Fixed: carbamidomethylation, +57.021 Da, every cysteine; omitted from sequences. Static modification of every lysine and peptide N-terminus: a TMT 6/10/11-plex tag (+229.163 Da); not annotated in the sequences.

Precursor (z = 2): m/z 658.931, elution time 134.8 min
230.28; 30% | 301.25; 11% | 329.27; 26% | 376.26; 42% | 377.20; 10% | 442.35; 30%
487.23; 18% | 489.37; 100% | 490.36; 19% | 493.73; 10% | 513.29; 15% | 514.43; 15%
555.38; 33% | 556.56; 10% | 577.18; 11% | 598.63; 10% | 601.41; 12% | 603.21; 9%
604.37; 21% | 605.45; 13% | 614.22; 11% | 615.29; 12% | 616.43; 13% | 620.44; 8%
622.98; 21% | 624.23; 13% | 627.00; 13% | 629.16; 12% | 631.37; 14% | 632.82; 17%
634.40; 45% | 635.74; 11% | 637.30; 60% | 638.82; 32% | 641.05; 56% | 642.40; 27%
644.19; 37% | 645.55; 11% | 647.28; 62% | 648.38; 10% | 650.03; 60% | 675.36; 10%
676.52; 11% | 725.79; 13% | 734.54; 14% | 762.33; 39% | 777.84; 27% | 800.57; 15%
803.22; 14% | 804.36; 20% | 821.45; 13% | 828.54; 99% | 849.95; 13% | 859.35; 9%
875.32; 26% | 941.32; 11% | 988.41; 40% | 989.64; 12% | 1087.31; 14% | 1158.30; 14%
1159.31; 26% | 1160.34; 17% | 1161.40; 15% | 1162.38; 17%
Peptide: VLLSADLK, probability 99%
Chemical formula: C55[13C]8H111N11[15N]2O16; Monoisotopic mass: 1315.8481 Da; Cleavages seen: 7 of 7; Protein: Sodium-independent sulfate anion transporter (SLC26A11, Q86WA9); Protein positions: 558-565; Measured neutral mass: 1315.847 Da; Order not shown by the fragments: none
Fragment annotation: 376.26: y1 | 489.37: y2 | 604.37: y3 | 675.36: y4 | 762.33: y5 | 988.41: y7 | 329.27: b1 | 442.35: b2 | 555.38: b3 | 642.40: b4 | 828.54: b6 | 301.25: a1 | 650.03: prec-H2O^2 | 377.20: y1 isotope | 490.36: y2 isotope | 556.56: b3 isotope

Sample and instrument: Sample source (organism): Homo sapiens. Recorded for this sample: run type: fraction series; material: hiPSC-derived pancreatic endocrine cells and adult pancreatic islets (mixed in TMT pool); extract: basic pH reversed-phase peptide fraction. Protease: trypsin. Fragmentation: CID; instrument: Orbitrap Fusion. The fragment scans are low resolution (about ±0.5 m/z).